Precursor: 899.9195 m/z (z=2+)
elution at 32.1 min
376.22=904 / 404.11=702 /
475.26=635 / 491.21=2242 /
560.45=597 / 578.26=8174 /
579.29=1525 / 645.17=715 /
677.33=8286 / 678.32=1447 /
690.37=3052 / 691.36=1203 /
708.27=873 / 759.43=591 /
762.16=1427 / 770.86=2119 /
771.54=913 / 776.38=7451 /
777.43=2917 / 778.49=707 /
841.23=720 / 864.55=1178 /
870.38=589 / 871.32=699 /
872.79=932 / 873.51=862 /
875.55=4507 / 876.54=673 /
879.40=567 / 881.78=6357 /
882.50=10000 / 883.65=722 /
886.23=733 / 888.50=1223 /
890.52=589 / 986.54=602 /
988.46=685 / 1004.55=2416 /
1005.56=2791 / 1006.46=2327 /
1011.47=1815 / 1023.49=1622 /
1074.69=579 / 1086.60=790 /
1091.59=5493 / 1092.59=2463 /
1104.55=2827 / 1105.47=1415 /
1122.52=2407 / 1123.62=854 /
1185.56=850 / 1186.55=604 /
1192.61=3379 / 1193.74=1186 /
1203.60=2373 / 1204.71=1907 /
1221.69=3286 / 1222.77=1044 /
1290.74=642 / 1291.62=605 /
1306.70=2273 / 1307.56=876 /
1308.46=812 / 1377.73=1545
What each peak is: 376.22 y_4, 491.21 y_5 +N(deam), 578.26 y_6 +S, 677.33 y_7 +V, 776.38 y_8 +V, 875.55 y_9 +V, 1004.55 y_10 +E, 1091.59 y_11 +S, 1192.61 y_12 +T, 1306.70 y_13 +N, 1377.73 y_14 +A, 770.86 y_15²⁺ +Y, 708.27 b_6, 1023.49 b_9 +SEV, 1122.52 b_10 +V, 1221.69 b_11 +V, 759.43 y_8-NH3, 986.54 y_10-H2O, 1074.69 y_11-NH3, 404.11 b_3-H2O, 475.26 b_4-H2O, 690.37 b_6-H2O, 1104.55 b_10-H2O, 1203.60 b_11-H2O, 1290.74 b_12-H2O, 678.32 y_7 13C, 777.43 y_8 13C, 876.54 y_9 13C, 1092.59 y_11 13C, 1123.62 b_10 13C, 1193.74 y_12 13C, 1204.71 b_11-H2O 13C, 1222.77 b_11 13C, 1307.56 y_13 13C
Possible peptides:
1. EEYANTSEVVVSN(deam)GTAK | 98%
Modified residues: deamidation on N13; Molecular formula: C75H119N19O32; Calculated mass: 1797.8269 Da; Bonds covered: 12 of 16; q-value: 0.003; Precursor neutral mass: 1797.824 Da

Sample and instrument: Sample conditions: run type: fraction series; organism: Methanosaeta and Candidatus Velamenicoccus archaeovorus (enrichment culture); material: cells; medium: methanogenic medium with limonene as carbon source; extract: 10 000 S pellet (10kS cells); fraction: gel slice 01. The digest was prepared with trypsin. Fragmentation: CID; instrument: LTQ Orbitrap Velos. The fragment scans are low resolution (about ±0.5 m/z).